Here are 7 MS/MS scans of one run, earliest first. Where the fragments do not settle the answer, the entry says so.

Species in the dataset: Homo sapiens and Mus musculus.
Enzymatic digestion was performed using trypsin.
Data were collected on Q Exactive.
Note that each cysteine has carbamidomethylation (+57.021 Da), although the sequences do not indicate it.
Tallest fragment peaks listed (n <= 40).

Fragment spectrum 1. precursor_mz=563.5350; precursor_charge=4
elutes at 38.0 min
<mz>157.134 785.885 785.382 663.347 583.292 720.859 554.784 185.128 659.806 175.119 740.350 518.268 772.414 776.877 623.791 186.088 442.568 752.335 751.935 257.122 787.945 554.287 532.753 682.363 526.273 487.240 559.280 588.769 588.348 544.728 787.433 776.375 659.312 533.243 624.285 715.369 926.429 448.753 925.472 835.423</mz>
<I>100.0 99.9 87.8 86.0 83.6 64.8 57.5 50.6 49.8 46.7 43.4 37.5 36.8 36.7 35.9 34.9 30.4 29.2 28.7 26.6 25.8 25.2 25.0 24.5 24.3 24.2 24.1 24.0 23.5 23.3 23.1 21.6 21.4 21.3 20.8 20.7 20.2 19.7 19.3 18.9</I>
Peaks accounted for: none
Matches: not identified

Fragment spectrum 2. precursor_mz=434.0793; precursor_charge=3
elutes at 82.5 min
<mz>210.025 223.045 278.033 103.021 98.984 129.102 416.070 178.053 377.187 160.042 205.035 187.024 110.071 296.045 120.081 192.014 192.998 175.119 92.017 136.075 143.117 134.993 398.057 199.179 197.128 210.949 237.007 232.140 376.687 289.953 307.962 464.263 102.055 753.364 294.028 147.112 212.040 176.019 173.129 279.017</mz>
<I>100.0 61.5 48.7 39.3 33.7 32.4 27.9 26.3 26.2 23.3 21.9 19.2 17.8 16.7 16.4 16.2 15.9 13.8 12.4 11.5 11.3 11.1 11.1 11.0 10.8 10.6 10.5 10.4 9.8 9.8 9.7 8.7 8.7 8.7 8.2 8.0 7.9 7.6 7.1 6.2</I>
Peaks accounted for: none
Matches: unassigned

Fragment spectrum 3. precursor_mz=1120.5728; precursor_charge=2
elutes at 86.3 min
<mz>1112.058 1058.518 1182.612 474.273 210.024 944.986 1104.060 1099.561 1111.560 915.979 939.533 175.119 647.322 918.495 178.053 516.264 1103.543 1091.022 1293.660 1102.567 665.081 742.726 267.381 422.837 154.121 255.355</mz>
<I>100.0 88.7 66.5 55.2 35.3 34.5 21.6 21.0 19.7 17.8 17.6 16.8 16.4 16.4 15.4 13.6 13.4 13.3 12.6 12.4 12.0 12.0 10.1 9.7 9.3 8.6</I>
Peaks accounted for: none
Matches: none found

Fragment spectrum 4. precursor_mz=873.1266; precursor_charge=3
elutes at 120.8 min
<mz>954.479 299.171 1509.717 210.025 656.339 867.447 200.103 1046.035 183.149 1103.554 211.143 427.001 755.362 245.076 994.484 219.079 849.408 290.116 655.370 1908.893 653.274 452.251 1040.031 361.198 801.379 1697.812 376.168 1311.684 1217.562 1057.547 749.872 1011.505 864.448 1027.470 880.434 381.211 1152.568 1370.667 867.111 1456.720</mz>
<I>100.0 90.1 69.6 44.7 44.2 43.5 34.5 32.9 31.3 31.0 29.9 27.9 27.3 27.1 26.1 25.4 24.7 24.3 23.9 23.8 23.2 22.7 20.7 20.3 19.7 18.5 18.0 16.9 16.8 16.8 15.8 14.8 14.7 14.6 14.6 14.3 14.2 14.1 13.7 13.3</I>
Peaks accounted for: none
Matches: none found

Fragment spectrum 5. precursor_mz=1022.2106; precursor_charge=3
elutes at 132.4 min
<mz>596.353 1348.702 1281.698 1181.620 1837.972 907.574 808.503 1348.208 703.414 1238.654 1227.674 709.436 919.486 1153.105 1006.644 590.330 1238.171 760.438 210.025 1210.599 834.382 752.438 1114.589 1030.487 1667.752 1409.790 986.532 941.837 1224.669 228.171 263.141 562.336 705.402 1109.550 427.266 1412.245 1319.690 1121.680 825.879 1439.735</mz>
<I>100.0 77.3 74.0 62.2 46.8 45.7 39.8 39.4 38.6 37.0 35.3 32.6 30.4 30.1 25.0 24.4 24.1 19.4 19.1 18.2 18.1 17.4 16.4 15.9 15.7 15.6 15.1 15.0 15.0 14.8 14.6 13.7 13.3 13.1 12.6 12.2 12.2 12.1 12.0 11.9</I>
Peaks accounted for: none
Matches: unassigned

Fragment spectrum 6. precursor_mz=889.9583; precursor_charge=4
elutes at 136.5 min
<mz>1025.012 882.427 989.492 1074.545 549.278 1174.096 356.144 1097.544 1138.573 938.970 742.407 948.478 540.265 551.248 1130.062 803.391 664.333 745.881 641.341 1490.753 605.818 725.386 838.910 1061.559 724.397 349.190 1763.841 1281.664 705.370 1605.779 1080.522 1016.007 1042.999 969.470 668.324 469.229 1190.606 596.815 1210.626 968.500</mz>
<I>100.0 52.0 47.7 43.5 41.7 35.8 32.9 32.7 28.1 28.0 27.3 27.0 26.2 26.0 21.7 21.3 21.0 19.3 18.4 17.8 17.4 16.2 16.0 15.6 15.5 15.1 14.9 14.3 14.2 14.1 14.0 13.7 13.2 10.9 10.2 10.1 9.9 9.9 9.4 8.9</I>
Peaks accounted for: none
Matches: no reliable match
Several fragments fit a peptide of similar m/z: QSKPVTTPEEIAQVATISANGDKEIGNIISDAMK, 4+, precursor 889.71. Ions: y3 349.190, y5 551.248, y6 664.333, b7 742.407, y9 948.478, b9 968.500, y10 1061.559, b10 1097.544, y11 1190.606, b11 1210.626, b12 1281.664, y14 1490.753

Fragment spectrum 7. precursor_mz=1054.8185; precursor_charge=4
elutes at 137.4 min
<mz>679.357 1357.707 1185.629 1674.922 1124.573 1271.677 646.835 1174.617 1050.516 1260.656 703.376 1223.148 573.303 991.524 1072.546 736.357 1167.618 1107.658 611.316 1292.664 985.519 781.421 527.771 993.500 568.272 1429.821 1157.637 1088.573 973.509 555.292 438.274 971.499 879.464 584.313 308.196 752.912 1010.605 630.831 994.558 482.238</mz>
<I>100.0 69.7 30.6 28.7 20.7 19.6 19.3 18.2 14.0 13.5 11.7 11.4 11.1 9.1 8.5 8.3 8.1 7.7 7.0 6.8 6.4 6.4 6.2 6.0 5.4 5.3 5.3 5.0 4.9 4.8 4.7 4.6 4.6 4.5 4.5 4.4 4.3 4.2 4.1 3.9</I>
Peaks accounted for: none
Matches: not identified